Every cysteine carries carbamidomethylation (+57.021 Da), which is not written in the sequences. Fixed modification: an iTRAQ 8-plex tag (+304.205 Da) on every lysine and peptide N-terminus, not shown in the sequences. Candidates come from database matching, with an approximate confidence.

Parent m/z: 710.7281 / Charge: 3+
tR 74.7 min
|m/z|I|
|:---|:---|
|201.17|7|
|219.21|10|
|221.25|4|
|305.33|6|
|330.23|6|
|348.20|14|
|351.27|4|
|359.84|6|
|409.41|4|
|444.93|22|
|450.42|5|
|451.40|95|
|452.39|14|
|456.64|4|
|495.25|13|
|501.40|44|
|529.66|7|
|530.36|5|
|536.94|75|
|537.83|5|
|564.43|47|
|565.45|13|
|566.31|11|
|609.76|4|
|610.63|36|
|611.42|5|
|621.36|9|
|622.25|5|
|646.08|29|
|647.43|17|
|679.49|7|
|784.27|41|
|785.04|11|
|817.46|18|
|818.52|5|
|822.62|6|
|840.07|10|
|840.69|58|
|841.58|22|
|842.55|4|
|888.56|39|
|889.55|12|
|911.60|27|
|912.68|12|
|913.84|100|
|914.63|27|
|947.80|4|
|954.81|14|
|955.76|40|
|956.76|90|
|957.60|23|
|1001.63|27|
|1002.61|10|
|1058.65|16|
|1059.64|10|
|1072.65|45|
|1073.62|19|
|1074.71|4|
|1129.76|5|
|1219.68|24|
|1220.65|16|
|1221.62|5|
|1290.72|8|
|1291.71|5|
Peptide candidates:
  SNDPVALAFAEM(ox)LK: 0.99
Mods: oxidation on M12
Calculated monoisotopic mass: 2129.1652 Da
Error: -1.3 ppm
Explained intensity: 61%
Bond coverage: 9 of 13
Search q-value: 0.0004
From protein: Tropomodulin-2 (Tmod2, P70566)
Protein positions: 238-251
Assigned peaks:
| m/z | ion |
|---|---|
| 444.93 | b6^2+ |
| 451.40 | y1 |
| 452.39 | y1 isotope |
| 501.40 | b7^2+ |
| 536.94 | b8^2+ |
| 564.43 | y2 |
| 610.63 | b9^2+ |
| 621.36 | b3 |
| 622.25 | b3 isotope |
| 646.08 | b10^2+ |
| 784.27 | b12^2+ |
| 817.46 | b5 |
| 818.52 | b5 isotope |
| 822.62 | y4-18 |
| 840.69 | b13^2+ |
| 888.56 | b6 |
| 889.55 | b6 isotope |
| 911.60 | y5 |
| 912.68 | y5 isotope |
| 1001.63 | b7 |
| 1002.61 | b7 isotope |
| 1058.65 | y6 |
| 1059.64 | y6 isotope |
| 1072.65 | b8 |
| 1073.62 | b8 isotope |
| 1129.76 | y7 |
| 1219.68 | b9 |
| 1220.65 | b9 isotope |
| 1290.72 | b10 |
| 1291.71 | b10 isotope |

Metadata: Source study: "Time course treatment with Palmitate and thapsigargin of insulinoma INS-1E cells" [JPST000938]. The biological material was derived from Rattus rattus. Enzyme used for proteolysis: trypsin. Tandem mass spectra were obtained on LTQ Orbitrap Velos by means of CID fragmentation. Fragments were measured at unit resolution, so match them within 0.5 m/z.